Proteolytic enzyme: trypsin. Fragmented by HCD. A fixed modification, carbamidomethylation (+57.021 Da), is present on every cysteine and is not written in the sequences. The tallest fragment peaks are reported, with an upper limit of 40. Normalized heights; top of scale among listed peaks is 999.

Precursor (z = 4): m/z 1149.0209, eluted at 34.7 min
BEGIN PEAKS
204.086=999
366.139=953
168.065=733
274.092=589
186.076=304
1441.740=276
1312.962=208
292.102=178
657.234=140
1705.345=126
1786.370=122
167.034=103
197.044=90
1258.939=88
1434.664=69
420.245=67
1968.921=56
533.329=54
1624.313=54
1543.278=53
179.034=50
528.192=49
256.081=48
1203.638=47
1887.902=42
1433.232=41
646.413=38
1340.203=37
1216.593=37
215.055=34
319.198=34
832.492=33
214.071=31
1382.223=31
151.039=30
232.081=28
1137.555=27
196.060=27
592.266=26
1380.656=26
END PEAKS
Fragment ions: y3 at 319.198, y4 at 420.245, y5 at 533.329, y6 at 646.413, y7 at 832.492, y10 at 1203.638, b5 at 592.266, HexNAc-2H2O oxonium at 168.065, HexNAc-H2O oxonium at 186.076, HexNAc oxonium at 204.086, NeuAc-H2O oxonium at 274.092, NeuAc oxonium at 292.102, HexHexNAc oxonium at 366.139, Hex2HexNAc oxonium at 528.192, HexHexNAcNeuAc oxonium at 657.234, Y0++ at 1340.203, Y1++ at 1441.740, Y2++ at 1543.278, Y3++ at 1624.313, Y4++ at 1705.345, Y5++ at 1786.370
Assignment: MVSHHN[Glycan:HexNAc4Hex5NeuAc1]LTTGATLINEQWLLTTAK (0.90)
Mods: an N-glycan of composition HexNAc4Hex5NeuAc1 on N6
Precursor mass error: -1.6 ppm
Explained intensity: 82%
Observed mass: 4592.054 Da